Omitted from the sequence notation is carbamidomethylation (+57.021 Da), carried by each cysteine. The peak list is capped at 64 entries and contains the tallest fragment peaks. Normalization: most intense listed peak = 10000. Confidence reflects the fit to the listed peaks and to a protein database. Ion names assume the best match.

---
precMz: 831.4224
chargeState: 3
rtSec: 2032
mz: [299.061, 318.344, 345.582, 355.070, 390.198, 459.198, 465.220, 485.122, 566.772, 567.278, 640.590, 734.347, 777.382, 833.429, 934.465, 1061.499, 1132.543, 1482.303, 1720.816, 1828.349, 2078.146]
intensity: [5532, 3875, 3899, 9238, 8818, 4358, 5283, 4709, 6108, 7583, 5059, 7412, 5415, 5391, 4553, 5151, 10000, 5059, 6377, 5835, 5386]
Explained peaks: 390.198 (y3), 459.198 (internal CAIN), 566.772 (b10++), 567.278 (b10++ 13C), 734.347 (y6), 833.429 (y7), 934.465 (y8), 1061.499 (b9), 1132.543 (b10)
Best hit: LHADVYTFNALIEATVCAINEK [probable]
Mods: only the fixed ones
Chemical formula: C111H174N28O35S
Error: +1.5 ppm
Explained intensity: 47%
Backbone bonds with an ion: 6 of 21
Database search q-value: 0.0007
Source protein: Small ribosomal subunit protein mS39 (PTCD3, Q96EY7)
Location: 287-308
Observed mass: 2491.245 Da
Residues the ladder does not order: L1-N9, L11-A14, C17-I19, N20-K22

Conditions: Sample from Homo sapiens. Experimental condition: run type: fraction series; strain: 143B osteosarcoma-derived cybrid; genotype: lacking mitochondrial MT-CO1 (Cox1); extract: blue-native gel slice, in-gel tryptic digest; fraction: 36. The digesting enzyme was trypsin. Recorded with HCD fragmentation (instrument: Q Exactive).